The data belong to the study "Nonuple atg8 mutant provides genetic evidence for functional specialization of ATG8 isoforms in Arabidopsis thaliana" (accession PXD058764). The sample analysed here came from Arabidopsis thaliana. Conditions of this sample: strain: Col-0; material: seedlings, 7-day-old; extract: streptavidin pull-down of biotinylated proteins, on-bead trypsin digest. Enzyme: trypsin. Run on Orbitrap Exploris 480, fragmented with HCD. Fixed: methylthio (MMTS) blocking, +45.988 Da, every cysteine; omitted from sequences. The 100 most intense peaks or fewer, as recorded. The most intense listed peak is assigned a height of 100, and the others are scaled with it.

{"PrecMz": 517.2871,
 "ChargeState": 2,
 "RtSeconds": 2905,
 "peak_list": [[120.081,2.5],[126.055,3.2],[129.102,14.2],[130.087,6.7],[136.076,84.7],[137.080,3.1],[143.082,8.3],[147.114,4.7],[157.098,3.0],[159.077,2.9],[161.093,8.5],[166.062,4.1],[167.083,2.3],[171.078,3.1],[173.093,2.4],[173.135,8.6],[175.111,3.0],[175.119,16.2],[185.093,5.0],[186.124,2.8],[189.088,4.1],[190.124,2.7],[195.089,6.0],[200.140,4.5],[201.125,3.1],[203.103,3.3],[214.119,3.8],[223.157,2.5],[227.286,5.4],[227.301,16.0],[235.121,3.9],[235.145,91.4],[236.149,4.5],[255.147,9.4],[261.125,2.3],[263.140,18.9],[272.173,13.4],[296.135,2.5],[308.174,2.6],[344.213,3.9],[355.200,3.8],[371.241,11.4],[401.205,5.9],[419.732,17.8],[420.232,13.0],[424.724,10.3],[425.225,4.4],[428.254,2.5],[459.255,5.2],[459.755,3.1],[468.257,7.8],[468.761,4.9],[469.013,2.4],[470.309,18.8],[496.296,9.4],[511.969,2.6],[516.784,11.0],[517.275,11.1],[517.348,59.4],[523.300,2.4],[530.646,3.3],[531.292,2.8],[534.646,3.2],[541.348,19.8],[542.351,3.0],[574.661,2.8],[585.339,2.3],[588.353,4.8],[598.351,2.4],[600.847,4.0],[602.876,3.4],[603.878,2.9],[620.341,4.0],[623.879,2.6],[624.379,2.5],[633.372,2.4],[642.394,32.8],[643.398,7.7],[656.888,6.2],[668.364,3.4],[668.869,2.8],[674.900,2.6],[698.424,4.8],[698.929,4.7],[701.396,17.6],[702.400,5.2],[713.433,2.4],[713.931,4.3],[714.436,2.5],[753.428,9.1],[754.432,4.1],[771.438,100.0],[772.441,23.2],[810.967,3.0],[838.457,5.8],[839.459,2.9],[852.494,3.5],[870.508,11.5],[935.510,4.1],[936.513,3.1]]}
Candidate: YVETAVVPR (confidence 99%)
PTMs: none | Formula: C47H76N12O14 | Calculated mass: 1032.5604 Da | Matched intensity: 53% | Bond coverage: 8 of 8 | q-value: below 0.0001 | Neutral mass: 1032.560 Da | Order not shown by the fragments: none
Matched peaks:
| m/z | ion |
|---|---|
| 175.119 | y(1) |
| 272.173 | y(2) |
| 371.241 | y(3) |
| 470.309 | y(4) |
| 541.348 | y(5) |
| 642.394 | y(6) |
| 771.438 | y(7) |
| 870.508 | y(8) |
| 263.140 | b(2) |
| 255.147 | y(2)-NH3 |
| 753.428 | y(7)-H2O |
| 852.494 | y(8)-H2O |
| 235.145 | a(2) |
| 173.093 | internal-TA |
| 401.205 | internal-VETA |
| 136.076 | imm(Y) |
| 137.080 | imm(Y)+i |
| 236.149 | a(2)+i |
| 542.351 | y(5)+i |
| 643.398 | y(6)+i |
| 754.432 | y(7)-H2O+i |
| 772.441 | y(7)+i |